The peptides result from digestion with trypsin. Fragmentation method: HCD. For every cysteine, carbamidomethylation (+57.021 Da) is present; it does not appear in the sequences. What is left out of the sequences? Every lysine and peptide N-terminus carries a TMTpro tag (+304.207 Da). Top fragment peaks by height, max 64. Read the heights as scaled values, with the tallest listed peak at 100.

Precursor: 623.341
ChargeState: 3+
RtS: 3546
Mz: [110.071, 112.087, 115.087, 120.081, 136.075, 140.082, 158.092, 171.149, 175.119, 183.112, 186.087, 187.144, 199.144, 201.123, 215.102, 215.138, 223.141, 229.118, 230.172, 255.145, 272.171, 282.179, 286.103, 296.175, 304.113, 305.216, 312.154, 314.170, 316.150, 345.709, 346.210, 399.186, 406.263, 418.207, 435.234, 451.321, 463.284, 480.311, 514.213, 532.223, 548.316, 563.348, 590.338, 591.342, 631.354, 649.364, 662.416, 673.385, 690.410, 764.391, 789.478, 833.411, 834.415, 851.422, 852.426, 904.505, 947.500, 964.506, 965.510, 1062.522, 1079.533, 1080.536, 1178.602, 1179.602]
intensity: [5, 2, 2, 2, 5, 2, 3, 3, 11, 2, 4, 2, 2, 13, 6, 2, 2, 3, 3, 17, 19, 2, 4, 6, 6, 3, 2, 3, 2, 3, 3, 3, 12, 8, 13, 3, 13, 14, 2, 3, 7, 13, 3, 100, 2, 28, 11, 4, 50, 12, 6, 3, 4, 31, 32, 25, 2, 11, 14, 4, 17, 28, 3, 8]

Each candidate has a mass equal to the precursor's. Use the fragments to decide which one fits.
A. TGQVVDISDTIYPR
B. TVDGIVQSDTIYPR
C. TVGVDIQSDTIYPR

The answer is TGQVVDISDTIYPR, option A. In terms of matched b and y ions, the counts are 16 for A, 8 for B and 8 for C.

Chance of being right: 0.99
Fragment annotation:
m/z 112.09: imm R-NH3
m/z 136.08: imm Y
m/z 158.09: y1-NH3
m/z 171.15: int VV-CO
m/z 175.12: y1
m/z 183.11: int IS-H2O
m/z 186.09: int GQ
m/z 187.14: int TI-CO
m/z 199.14: int VV
m/z 201.12: int IS
m/z 215.10: int VD
m/z 215.14: int TI
m/z 229.12: int DI
m/z 255.15: y2-NH3
m/z 272.17: y2
m/z 286.10: int SDT-H2O
m/z 304.11: int SDT
m/z 305.22: intact tag
m/z 314.17: int VVD
m/z 316.15: int DIS
m/z 406.26: b1
m/z 418.21: y3-NH3
m/z 435.23: y3
m/z 463.28: b2
m/z 548.32: y4
m/z 563.35: a3
m/z 591.34: b3
m/z 631.35: y5-H2O
m/z 649.36: y5
m/z 662.42: a4
m/z 673.39: b4-NH3
m/z 690.41: b4
m/z 764.39: y6
m/z 789.48: b5
m/z 833.41: y7-H2O
m/z 851.42: y7
m/z 852.43: y7 M+1
m/z 904.51: b6
m/z 964.51: y8
m/z 1079.53: y9
m/z 1178.60: y10